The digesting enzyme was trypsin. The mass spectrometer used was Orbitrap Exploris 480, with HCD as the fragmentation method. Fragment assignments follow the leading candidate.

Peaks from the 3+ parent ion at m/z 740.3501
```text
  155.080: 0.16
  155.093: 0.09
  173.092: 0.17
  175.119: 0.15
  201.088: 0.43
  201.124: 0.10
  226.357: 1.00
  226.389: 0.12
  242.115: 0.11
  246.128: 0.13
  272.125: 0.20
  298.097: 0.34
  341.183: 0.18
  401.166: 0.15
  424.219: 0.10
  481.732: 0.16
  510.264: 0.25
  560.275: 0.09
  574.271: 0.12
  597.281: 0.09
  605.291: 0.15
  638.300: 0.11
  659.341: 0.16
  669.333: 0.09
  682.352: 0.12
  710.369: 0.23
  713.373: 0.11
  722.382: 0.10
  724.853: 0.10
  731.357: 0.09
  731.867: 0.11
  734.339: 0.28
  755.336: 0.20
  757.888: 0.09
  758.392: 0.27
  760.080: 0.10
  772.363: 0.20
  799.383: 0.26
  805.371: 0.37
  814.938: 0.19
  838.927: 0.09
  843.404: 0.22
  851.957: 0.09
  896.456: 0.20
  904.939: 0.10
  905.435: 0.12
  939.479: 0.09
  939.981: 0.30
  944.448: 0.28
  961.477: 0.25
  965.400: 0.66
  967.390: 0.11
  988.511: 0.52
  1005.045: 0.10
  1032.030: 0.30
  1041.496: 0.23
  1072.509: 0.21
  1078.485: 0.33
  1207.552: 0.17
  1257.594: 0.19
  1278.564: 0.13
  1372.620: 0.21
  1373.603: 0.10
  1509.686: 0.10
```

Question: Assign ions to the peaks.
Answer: 175.119 -> y1 +R; 510.264 -> y4 +FTS; 772.363 -> y6 +FD; 843.404 -> y7 +A; 944.448 -> y8 +T; 1072.509 -> y9 +Q; 1257.594 -> y11 +GQ; 1372.620 -> y12 +D; 1509.686 -> y13 +H; 755.336 -> y13(2+); 904.939 -> y16(2+) +SVI; 961.477 -> y17(2+) +I; 1041.496 -> y18(2+) +C(+57.02); 298.097 -> b2 +HC(+57.02); 597.281 -> b5 +ISV; 710.369 -> b6 +I; 424.219 -> b7(2+) +H; 481.732 -> b8(2+) +D; 574.271 -> b10(2+) +GQ; 638.300 -> b11(2+) +Q; 734.339 -> precursor-H2O(3+); 905.435 -> y16(2+) isotope

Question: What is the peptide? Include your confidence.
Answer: HC(+57.02)ISVIHDGQQTAFDFTSR
Assignment confidence: confident

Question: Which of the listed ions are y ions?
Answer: y1, y4, y6, y7, y8, y9, y11, y12, y13, y16, y17 and y18.

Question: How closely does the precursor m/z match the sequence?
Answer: Against the calculated m/z of 740.3481, the error is +2.7 ppm.

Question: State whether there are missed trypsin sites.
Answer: There are none.